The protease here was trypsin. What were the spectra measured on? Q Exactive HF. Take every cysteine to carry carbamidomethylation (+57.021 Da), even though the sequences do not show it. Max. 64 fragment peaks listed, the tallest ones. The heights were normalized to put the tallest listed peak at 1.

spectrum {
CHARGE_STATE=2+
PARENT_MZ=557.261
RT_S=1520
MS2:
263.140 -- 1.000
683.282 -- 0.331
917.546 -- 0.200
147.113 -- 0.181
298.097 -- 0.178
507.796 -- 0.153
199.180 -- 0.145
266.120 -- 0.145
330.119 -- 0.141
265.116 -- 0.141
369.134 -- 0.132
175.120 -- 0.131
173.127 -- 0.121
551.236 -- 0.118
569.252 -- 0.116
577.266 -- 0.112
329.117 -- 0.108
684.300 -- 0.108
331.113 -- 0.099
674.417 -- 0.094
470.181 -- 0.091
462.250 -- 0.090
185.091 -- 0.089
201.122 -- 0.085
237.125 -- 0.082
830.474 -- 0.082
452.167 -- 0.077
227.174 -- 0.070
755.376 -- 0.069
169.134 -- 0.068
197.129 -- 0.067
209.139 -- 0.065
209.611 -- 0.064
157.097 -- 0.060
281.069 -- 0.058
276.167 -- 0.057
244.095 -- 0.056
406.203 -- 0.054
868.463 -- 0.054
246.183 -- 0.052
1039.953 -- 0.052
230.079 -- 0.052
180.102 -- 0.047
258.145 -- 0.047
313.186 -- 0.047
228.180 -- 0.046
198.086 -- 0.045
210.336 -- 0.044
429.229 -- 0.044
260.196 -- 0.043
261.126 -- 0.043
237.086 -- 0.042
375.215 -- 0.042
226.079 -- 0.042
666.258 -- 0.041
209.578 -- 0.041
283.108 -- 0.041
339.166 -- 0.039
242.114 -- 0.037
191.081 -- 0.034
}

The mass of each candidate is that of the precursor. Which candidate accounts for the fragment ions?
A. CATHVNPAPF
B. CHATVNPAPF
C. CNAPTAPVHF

Candidate B: CHATVNPAPF.

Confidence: near certain
Assigned peaks: {"263.14": "y2", "298.10": "b2", "369.13": "b3", "452.17": "b4-H2O", "470.18": "b4", "551.24": "b5-H2O", "569.25": "b5", "666.26": "b6-NH3", "683.28": "b6"}